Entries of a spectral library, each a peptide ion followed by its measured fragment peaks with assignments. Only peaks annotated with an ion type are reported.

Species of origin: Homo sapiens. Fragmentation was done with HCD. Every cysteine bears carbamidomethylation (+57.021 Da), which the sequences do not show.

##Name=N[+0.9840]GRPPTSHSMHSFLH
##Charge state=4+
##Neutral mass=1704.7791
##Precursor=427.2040
m/z | rel_int [%] | assignment
----- | ----- | -----
110.072 | 100 | Imm-H
120.082 | 22 | Imm-F
156.078 | 94 | y1
197.104 | 10 | internal SH-CO
225.099 | 20 | internal SH
262.136 | 9 | b5^2
269.162 | 19 | y2
296.161 | 20 | internal PPT
303.655 | 6 | b6-H2O^2
311.660 | 6 | y5-H2O^2
320.667 | 9 | y5^2
329.159 | 38 | b3
416.231 | 7 | y3
422.702 | 15 | precursor-H2O^4
422.952 | 15 | precursor-NH3^4
424.705 | 7 | b8^2
429.702 | 8 | y7^2
459.218 | 14 | b9-H2O^2
468.224 | 14 | b9^2
485.253 | 8 | y4-H2O
498.233 | 11 | y8^2
503.263 | 28 | y4
524.740 | 6 | b10-H2O^2
530.927 | 23 | y14^3
531.264 | 26 | y14^3 13C
541.752 | 9 | y9^2
606.304 | 7 | b6-H2O
624.312 | 8 | b6
640.320 | 9 | y5
711.346 | 6 | b7
840.383 | 6 | y7-H2O
858.400 | 12 | y7
Match confidence: 0.99

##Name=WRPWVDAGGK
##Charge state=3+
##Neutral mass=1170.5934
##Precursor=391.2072
m/z | rel_int [%] | assignment
----- | ----- | -----
129.103 | 28 | y1-H2O
130.087 | 12 | y1-NH3
147.113 | 19 | y1
159.077 | 10 | internal DA-CO
159.092 | 19 | Imm-W
186.125 | 11 | y2-H2O
187.072 | 7 | internal DA
187.109 | 3 | y2-NH3
204.135 | 25 | y2
215.104 | 4 | internal VD
256.145 | 7 | internal PW-CO
261.157 | 62 | y3
284.140 | 15 | internal PW
301.116 | 5 | internal DAGG
305.151 | 14 | b4-NH3^2
313.665 | 8 | b4^2
326.163 | 29 | b2-NH3
332.194 | 66 | y4
343.189 | 24 | b2
363.199 | 5 | b5^2
412.197 | 6 | b6-NH3^2
415.216 | 4 | y8^2
423.215 | 8 | b3-NH3
429.211 | 8 | y5-H2O
430.196 | 6 | y5-NH3
440.243 | 10 | b3
447.222 | 100 | y5
493.266 | 22 | y9^2
498.233 | 5 | internal PWVD
546.291 | 18 | y6
598.328 | 32 | a4
609.297 | 14 | b4-NH3
626.323 | 73 | b4
697.395 | 8 | a5
725.387 | 6 | b5
732.368 | 6 | y7
840.424 | 7 | b6
Match confidence: 0.99

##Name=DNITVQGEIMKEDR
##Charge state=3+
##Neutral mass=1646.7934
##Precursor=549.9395
m/z | rel_int [%] | assignment
----- | ----- | -----
173.129 | 28 | internal TV-CO
175.120 | 27 | y1
183.113 | 6 | internal TV-H2O
201.124 | 23 | internal TV
202.084 | 10 | a2
212.067 | 11 | b2-H2O
213.051 | 9 | b2-NH3
230.078 | 100 | b2
290.148 | 12 | y2
343.159 | 8 | b3
444.208 | 6 | b4
489.241 | 12 | y8^2
544.267 | 36 | precursor-NH3^3
544.759 | 42 | y9-NH3^2
547.285 | 14 | y4
553.268 | 38 | y9^2
602.806 | 51 | y10^2
653.328 | 59 | y11^2
678.325 | 30 | y5
709.872 | 9 | y12^2
710.374 | 14 | y12^2 13C
791.411 | 9 | y6
977.470 | 60 | y8
1105.539 | 10 | y9
Match confidence: 0.99

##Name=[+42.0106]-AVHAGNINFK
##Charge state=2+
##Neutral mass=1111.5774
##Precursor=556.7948
m/z | rel_int [%] | assignment
----- | ----- | -----
110.071 | 83 | Imm-H
120.080 | 31 | Imm-F
129.102 | 30 | y1-H2O
130.086 | 18 | y1-NH3
147.112 | 41 | y1
209.102 | 9 | internal HA
209.138 | 3 | internal VH-CO
237.133 | 6 | internal VH
294.179 | 28 | y2
308.170 | 3 | internal VHA
322.186 | 8 | a3
350.180 | 44 | b3
380.168 | 4 | internal HAGN
391.195 | 6 | y3-NH3
408.222 | 16 | y3
421.217 | 19 | b4
442.219 | 5 | y8-NH3^2
450.735 | 100 | y8^2
478.238 | 5 | b5
500.269 | 12 | y9^2
548.282 | 5 | precursor-NH3^2
592.280 | 29 | b6
635.349 | 3 | y5
692.368 | 38 | y6
705.364 | 24 | b7
746.376 | 8 | y7-NH3
763.405 | 76 | y7
791.410 | 4 | a8
819.406 | 33 | b8
900.464 | 33 | y8
966.474 | 5 | b9
Match confidence: 0.99

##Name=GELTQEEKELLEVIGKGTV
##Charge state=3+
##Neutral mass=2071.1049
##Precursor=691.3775
m/z | rel_int [%] | assignment
----- | ----- | -----
159.077 | 36 | a2
186.124 | 19 | internal GK
187.072 | 64 | b2
201.124 | 16 | y2-H2O
215.140 | 21 | internal LT
229.119 | 10 | internal EV
243.135 | 18 | internal EL
258.146 | 17 | y3-H2O
276.157 | 12 | y3
300.157 | 25 | b3
383.194 | 11 | b4-H2O
392.734 | 10 | y8-H2O^2
401.206 | 18 | b4
458.281 | 17 | y9^2
461.274 | 84 | y5
574.358 | 90 | y6
579.294 | 11 | b10^2
629.357 | 24 | y17^3
643.389 | 13 | y12^2
673.427 | 70 | y7
685.376 | 18 | precursor-H2O^3
700.356 | 12 | b12^2
707.913 | 12 | y13^2
763.430 | 15 | y14-H2O^2
772.437 | 26 | y14^2
802.471 | 99 | y8
827.465 | 19 | y15-H2O^2
827.955 | 40 | y15-NH3^2
836.465 | 31 | y15^2
877.989 | 10 | y16-H2O^2
878.487 | 13 | y16-H2O^2 13C
886.991 | 100 | y16^2
915.561 | 47 | y9
943.532 | 51 | y17^2
1044.491 | 46 | b9
1157.565 | 44 | b10
Match confidence: 0.99